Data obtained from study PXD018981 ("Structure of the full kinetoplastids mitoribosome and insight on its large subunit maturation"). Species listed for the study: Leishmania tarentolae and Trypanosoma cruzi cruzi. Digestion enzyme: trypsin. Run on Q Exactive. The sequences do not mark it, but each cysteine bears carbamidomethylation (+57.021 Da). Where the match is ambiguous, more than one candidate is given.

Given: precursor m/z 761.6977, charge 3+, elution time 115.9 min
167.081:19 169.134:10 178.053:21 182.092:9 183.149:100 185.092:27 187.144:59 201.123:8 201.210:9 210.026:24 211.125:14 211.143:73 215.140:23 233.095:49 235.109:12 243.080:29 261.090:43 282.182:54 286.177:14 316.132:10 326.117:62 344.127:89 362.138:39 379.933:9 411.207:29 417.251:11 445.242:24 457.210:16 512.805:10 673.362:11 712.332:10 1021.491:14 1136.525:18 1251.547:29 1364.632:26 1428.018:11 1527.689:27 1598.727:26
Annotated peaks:
  1021.49 y9
  1136.53 y10
  1251.55 y11
  1364.63 y12
  1527.69 y13
  1598.73 y14
  261.09 b2
  362.14 b3
  243.08 b2-H2O
  344.13 b3-H2O
  457.21 b4-H2O
  233.10 a2
  282.18 int(PIA)
  445.24 int(PIAY)
Likeliest peptide: EMTIPIAYLDDESERTNASK
Conf.: probable
Precursor error: -1.0 ppm; Backbone bonds with an ion: 8 of 19; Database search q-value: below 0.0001; Source protein: Pentacotripeptide-repeat region of PRORP domain-containing protein (LtaPh_2017200, A0A640KET7); Measured neutral mass: 2282.071 Da; Order not fixed by the main ion series: E1-M2, I4-I6, E12-K20